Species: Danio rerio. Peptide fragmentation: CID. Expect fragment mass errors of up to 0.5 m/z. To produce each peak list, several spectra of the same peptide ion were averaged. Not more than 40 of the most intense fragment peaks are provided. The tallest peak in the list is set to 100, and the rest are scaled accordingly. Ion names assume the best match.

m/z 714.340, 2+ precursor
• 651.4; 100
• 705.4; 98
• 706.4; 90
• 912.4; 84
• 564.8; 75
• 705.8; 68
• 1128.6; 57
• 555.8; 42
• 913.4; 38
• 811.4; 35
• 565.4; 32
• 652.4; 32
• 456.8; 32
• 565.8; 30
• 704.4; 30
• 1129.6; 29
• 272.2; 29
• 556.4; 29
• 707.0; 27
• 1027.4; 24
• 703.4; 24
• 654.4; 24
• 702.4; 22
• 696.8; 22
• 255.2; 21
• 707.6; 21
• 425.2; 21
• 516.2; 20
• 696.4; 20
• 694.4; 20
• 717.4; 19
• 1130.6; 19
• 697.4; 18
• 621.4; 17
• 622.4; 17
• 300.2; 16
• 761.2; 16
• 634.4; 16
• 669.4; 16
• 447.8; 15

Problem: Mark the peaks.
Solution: 425.2 is y3 +HLR, 651.4 is y5 +PE, 811.4 is y6 +C[Carbamidomethyl], 912.4 is y7 +T, 456.8 is y7^2, 1027.4 is y8 +D, 1128.6 is y9 +T, 564.8 is y9^2, 621.4 is y10^2 +L, 300.2 is b2 +WL, 516.2 is b4 +TD, 634.4 is y5-17, 447.8 is y7-18^2, 272.2 is a2, 705.4 is prec-18^2, 652.4 is y5 13C, 913.4 is y7 13C, 1129.6 is y9 13C

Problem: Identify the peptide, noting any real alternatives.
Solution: WLTDTC[Carbamidomethyl]PEHLR, probability 99%

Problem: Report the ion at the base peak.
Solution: Assignment for m/z 651.4: y5, i.e. the last 5 residues (PEHLR), charge 1+.

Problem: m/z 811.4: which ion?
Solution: The peak at m/z 811.4 is assigned to y6, which represents the last 6 residues (CPEHLR), charge 1+.

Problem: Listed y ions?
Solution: y3, y5, y6, y7, y8, y9 and y10.

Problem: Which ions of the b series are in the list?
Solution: b2 and b4.